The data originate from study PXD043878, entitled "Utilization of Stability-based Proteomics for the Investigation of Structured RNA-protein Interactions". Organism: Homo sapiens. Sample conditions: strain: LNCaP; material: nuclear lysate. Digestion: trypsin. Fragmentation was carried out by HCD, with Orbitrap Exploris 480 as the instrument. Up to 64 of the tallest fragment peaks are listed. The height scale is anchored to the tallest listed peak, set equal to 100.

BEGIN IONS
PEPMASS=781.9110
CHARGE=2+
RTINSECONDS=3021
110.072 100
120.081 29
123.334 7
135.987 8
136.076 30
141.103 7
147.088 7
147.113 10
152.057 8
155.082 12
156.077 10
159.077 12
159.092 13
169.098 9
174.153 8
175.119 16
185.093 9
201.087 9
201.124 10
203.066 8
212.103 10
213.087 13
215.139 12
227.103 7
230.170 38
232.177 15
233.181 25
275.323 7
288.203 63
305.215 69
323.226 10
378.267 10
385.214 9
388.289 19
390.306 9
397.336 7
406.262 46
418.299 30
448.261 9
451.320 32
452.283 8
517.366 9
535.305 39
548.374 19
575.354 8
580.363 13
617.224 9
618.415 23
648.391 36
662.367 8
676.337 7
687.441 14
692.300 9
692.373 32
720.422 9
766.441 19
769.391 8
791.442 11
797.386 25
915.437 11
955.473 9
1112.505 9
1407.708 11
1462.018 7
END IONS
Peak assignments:
y1 +K[+304.2071]: 451.320
y2 +E: 580.363
y3 +W: 766.441
y4 +C[+45.9877]: 915.437
b1 +[+304.2071]-T: 406.262
b2 +E: 535.305
b3 +L: 648.391
b4 +C[+45.9877]: 797.386
b6 +WE: 1112.505
a1: 378.267
a4: 769.391
W immonium: 159.092
tag ion: 305.215
Peptide candidates:
1. [+304.2071]-TELC[+45.9877]WEK[+304.2071], secure
Chemical formula: C57[13C]14H113N11[15N]4O19S2
Theoretical neutral mass: 1561.8130 Da
Precursor error: -3.5 ppm
Species: Homo sapiens
Neutral mass: 1561.807 Da